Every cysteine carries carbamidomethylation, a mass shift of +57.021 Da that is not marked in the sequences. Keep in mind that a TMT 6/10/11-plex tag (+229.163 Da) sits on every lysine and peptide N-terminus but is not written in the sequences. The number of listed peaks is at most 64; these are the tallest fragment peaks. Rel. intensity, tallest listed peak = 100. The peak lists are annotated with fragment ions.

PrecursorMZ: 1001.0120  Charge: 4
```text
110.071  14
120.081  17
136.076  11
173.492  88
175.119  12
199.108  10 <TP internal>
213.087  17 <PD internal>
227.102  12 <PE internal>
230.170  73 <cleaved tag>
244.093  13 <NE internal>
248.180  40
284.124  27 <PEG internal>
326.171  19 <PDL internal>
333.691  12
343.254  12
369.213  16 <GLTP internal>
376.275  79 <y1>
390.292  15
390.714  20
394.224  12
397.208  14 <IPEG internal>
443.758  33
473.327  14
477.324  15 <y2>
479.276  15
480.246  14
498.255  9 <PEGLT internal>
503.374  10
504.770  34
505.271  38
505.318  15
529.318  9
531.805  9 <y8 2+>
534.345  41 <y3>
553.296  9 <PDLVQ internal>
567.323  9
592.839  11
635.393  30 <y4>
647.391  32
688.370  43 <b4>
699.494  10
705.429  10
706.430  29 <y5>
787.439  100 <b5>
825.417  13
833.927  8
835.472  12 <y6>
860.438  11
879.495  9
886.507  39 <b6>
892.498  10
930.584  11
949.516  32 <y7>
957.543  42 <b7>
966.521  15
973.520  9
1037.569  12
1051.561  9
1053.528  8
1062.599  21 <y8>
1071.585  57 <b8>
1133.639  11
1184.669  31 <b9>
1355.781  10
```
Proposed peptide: VTEEVVANIPEGLTPDLVQEACESELNEATGTK
Reliability: 90%
Formula: C165[13C]8H284N40[15N]2O63S; Explained intensity: 55%; Backbone bonds with an ion: 14 of 32; Organism: Sus scrofa

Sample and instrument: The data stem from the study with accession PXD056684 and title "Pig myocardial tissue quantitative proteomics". The sample is from Sus scrofa domesticus. Recorded for this sample: strain: Large White; material: myocardial tissue. The digest was prepared with trypsin. Acquisition: HCD on Orbitrap Fusion.